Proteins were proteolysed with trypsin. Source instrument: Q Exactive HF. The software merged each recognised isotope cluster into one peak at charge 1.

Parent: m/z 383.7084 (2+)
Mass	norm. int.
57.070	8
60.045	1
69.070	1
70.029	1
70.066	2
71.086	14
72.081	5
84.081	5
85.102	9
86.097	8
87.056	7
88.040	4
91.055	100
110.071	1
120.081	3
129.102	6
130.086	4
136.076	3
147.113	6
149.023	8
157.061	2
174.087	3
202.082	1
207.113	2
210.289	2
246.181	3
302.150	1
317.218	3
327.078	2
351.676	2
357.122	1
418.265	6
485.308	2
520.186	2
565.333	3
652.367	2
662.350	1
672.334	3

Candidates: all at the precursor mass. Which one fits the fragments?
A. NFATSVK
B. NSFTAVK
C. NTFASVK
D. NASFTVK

Option B, NSFTAVK. Ion matches (b and y): 3 for A, 7 for B, 3 for C and 3 for D.

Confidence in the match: confident, 99%
Peak labels: 60.045 immonium S; 72.081 immonium V; 84.081 immonium K-NH3; 87.056 a1; 120.081 immonium F; 129.102 y1-H2O; 130.086 y1-NH3; 147.113 y1; 174.087 a2; 202.082 b2; 246.181 y2; 317.218 y3; 418.265 y4; 565.333 y5; 652.367 y6